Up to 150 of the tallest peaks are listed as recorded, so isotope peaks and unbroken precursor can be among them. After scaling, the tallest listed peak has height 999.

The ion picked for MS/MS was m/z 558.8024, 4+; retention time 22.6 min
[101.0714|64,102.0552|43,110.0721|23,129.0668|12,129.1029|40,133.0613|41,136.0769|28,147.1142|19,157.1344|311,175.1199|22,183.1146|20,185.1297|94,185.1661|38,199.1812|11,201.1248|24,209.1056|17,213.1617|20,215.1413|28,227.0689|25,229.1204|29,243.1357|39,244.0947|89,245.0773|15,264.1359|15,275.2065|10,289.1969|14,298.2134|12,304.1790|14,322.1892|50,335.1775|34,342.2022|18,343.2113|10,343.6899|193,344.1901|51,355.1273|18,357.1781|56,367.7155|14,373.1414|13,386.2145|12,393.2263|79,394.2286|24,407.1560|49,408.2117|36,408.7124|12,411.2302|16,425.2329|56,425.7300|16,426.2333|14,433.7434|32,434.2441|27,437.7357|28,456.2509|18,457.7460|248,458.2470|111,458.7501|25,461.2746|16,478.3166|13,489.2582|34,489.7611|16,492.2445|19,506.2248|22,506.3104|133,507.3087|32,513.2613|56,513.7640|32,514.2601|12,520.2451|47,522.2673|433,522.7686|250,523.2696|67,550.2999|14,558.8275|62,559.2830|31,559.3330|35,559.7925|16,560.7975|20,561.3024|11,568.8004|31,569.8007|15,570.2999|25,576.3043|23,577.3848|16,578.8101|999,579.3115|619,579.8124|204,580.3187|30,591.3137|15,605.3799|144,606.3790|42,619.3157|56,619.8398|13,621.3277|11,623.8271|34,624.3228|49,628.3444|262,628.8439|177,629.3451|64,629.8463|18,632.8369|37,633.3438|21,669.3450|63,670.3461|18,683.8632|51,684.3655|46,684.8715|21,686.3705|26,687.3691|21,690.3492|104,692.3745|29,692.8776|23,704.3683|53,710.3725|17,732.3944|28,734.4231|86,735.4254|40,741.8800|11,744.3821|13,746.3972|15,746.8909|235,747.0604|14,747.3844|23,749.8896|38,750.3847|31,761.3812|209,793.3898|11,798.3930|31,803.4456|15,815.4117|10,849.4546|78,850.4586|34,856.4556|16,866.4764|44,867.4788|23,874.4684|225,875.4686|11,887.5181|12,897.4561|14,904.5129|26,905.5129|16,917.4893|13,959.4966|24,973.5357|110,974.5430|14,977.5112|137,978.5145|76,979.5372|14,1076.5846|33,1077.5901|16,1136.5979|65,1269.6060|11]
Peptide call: AIHALVEDQVLEVEPGRNSR
Posterior probability: 0.99
Elemental formula: C95H158N30O32 | Calculated monoisotopic mass: 2231.1658 Da | Precursor mass error: +6.6 ppm | Matched intensity: 72% | Backbone bonds with an ion: 14 of 19 | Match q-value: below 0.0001 | Source protein: Uncharacterized protein (DEACI_1926, A0A8S0WFQ9) | Location: 48-67 | Measured neutral mass: 2231.180 Da | Residues the ladder does not order: A1-I2, P15-S19
Ion assignments:
ion	m/z
imm(Q)	101.07
imm(E)	102.06
imm(H)	110.07
a(2)	157.13
y(1)	175.12
b(2)	185.13
internal-LV-28	185.17
internal-VE-28	201.12
internal-HA	209.11
internal-LV	213.16
internal-LE-28	215.14
internal-ED-18	227.07
internal-VE	229.12
internal-LE	243.14
internal-DQ	244.09
internal-ED	245.08
b(3)-18	304.18
b(3)	322.19
y(6)-17^2	335.18
internal-LVE	342.20
y(6)^2	343.69
y(6)^2 M+1	344.19
b(7)^2	367.72
b(4)	393.23
b(4) M+1	394.23
y(7)^2	408.21
y(7)^2 M+1	408.71
b(8)^2	425.23
internal-DQVL	456.25
y(8)^2	457.75
y(8)^2 M+1	458.25
y(8)^2 M+2	458.75
a(5)	478.32
b(9)^2	489.26
b(9)^2 M+1	489.76
b(5)	506.31
y(9)-18^2	513.26
y(9)-18^2 M+1	513.76
y(9)^2	522.27
y(9)^2 M+1	522.77
y(9)^2 M+2	523.27
y(10)-17^2	570.30
y(15)^3	576.30
a(6)	577.38
y(10)^2	578.81
y(10)^2 M+1	579.31
y(10)^2 M+2	579.81
y(10)^2 M+3	580.32
b(6)	605.38
b(6) M+1	606.38
y(11)^2	628.34
y(11)^2 M+1	628.84
y(11)^2 M+2	629.35
y(11)^2 M+3	629.85
y(6)-17	669.35
y(6)-17 M+1	670.35
y(12)-17^2	683.86
y(12)-17^2 M+1	684.37
y(12)-17^2 M+2	684.87
y(6)	686.37
y(6) M+1	687.37
y(12)^2	692.37
y(12)^2 M+1	692.88
b(7)	734.42
b(7) M+1	735.43
y(13)^2	749.89
y(13)^2 M+1	750.38
y(7)-17	798.39
y(7)	815.41
b(8)	849.45
b(8) M+1	850.46
y(8)-17	897.46
b(9)-18	959.50
b(9)	977.51
b(9) M+1	978.51
b(10)	1076.58
b(10) M+1	1077.59
Probably mixed in: AILDQYVIGQDDAKK, charge 3, m/z 559.64; its peaks: y(1) 147.11, b(3) 298.21, y(4) 461.27, b(6) 704.37, y(7) 761.38, y(8) 874.47, b(9) 973.54, y(10) 1136.60

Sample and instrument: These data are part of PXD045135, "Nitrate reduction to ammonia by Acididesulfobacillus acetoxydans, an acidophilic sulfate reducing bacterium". The sample was prepared from Acididesulfobacillus acetoxydans. Sample details: strain: DSM 29876; material: cells; medium: anoxic basal medium with glycerol and yeast extract; time: mid-exponential phase; treatment: nitrate as electron acceptor (20 mM nitrate). Cleavage enzyme: trypsin. MS instrument: Orbitrap Exploris 480 | fragmentation: HCD.